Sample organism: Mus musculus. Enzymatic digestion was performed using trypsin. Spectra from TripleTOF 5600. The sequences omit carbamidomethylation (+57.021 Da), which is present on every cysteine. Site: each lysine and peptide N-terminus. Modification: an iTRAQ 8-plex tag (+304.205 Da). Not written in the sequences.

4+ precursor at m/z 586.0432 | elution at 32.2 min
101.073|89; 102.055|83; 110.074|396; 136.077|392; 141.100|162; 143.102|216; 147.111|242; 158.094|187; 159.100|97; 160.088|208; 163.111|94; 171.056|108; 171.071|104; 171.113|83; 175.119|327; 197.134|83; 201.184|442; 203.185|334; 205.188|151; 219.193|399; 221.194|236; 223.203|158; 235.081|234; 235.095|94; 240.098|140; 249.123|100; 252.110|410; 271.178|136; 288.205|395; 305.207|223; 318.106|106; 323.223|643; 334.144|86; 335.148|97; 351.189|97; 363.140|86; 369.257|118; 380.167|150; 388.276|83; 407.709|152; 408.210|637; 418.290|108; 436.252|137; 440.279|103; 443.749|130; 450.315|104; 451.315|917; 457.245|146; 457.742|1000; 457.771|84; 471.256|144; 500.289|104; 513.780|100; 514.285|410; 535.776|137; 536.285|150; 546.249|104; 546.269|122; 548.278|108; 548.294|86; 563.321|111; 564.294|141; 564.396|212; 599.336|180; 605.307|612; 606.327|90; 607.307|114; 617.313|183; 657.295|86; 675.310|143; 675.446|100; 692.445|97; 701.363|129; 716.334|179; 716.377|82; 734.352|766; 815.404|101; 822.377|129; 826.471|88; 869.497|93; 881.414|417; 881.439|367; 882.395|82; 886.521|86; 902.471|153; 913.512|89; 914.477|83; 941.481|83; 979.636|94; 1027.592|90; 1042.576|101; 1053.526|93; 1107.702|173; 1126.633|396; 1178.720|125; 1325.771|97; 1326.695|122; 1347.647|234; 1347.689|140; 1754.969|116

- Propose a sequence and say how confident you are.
  - NHQSVAEYNIFEGMELR, 0.99

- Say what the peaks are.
  102.055 imm(E); 110.074 imm(H); 136.077 imm(Y); 158.094 y1-NH3; 175.119 y1; 271.178 y2-NH3; 288.205 y2; 471.256 b6++; 535.776 b7++; 546.269 y9-NH3++; 548.294 y4; 605.307 y5; 617.313 b8++; 716.334 y6-H2O; 734.352 y6; 881.414 y7; 1053.526 b7-NH3; 1347.647 b9

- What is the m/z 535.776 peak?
  m/z 535.776 is assigned as b7++, that is, the first 7 residues (NHQSVAE), charge 2+.

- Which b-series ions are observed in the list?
  b6, b7, b8 and b9.

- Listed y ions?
  y1, y2, y4, y5, y6 and y7.

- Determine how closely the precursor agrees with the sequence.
  From the calculated m/z, 586.0442, an error of -1.6 ppm follows.